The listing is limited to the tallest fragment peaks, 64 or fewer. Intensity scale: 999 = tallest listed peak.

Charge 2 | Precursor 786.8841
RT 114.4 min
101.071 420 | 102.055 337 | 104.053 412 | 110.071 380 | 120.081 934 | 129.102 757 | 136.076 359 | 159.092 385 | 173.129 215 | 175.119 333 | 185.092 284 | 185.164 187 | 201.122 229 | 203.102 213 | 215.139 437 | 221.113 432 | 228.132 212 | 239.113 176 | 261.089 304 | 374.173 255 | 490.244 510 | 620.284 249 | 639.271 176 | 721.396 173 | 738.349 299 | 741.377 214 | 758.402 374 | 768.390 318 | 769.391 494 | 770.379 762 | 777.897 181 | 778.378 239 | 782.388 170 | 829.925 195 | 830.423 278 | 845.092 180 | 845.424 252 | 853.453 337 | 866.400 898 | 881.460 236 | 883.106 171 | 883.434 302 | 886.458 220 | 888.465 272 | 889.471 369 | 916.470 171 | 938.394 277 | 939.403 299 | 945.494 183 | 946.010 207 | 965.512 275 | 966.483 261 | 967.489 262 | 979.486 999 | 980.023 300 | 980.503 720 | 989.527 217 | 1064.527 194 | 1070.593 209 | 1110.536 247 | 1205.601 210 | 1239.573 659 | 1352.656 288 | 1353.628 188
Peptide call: THN(deam)GDIVGAIMELTT 0.90
Modified residues: deamidation on N3; Chemical formula: C66H109N17O25S; Share of listed intensity explained: 34%; Bonds covered: 8 of 14; Measured neutral mass: 1571.754 Da; Residues the ladder does not order: T1-H2, N3-I6, G8-A9
Matched peaks: 979.486: b10; 866.400: b9; 1239.573: b12; 490.244: b10²⁺; 221.113: y2; 104.053: Imm-M; 110.071: Imm-H; 102.055: y1-H2O; 738.349: b7; 1352.656: b13; 374.173: internal-IME; 620.284: b12²⁺; 1110.536: b11; 778.378: p-NH3²⁺; 203.102: y2-H2O; 228.132: internal-VGA; 639.271: b6; 239.113: b2; 916.470: y9-H2O

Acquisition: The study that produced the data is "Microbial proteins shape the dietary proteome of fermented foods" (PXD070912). Sample details: material: tempeh; extract: SDS lysate, S-Trap tryptic peptides. The enzyme used for digestion was trypsin. Instrument and fragmentation method: Orbitrap Exploris 480, HCD.